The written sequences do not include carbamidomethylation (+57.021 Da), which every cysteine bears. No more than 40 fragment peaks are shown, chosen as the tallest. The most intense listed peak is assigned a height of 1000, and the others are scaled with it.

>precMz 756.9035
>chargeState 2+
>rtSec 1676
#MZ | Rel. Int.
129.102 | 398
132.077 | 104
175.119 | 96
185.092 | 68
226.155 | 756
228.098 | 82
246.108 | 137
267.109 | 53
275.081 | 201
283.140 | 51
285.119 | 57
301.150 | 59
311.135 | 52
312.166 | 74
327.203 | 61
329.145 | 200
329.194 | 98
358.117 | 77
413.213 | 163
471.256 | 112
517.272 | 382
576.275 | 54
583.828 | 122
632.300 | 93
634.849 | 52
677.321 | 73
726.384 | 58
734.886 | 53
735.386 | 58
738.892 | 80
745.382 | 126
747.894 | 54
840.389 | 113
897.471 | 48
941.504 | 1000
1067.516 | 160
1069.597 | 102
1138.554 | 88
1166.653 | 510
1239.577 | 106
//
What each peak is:
- 175.119: y1
- 226.155: internal-PK
- 228.098: b3-H2O
- 246.108: b3
- 312.166: y3-NH3
- 327.203: internal-TPK
- 329.145: b4-H2O
- 329.194: y3
- 413.213: y4-NH3
- 471.256: y9^2
- 517.272: y5
- 583.828: y11^2
- 632.300: y6
- 745.382: y7
- 747.894: precursor-H2O^2
- 941.504: y9
- 1069.597: y10
- 1166.653: y11
Best match: SGTTPKPVIN(deam)STPGR
Certainty: firm, 99%
PTMs: deamidation on N10 | Molecular formula: C64H109N19O23 | Calculated mass: 1511.7944 Da | Precursor error: -1.3 ppm | Protein's organism: Homo sapiens

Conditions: Material from Homo sapiens was analysed. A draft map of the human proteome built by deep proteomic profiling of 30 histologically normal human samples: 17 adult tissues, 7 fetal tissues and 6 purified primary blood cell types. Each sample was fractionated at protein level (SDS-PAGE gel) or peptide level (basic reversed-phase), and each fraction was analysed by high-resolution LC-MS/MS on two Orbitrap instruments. Sample details: clinical group: histologically normal; time: adult; material: retina; extract: basic reversed-phase peptide fractionation; method: basic reversed-phase fractionation, LTQ Orbitrap Elite; fraction: 20. Proteins were cut into peptides with trypsin. Precursor fragmentation: HCD.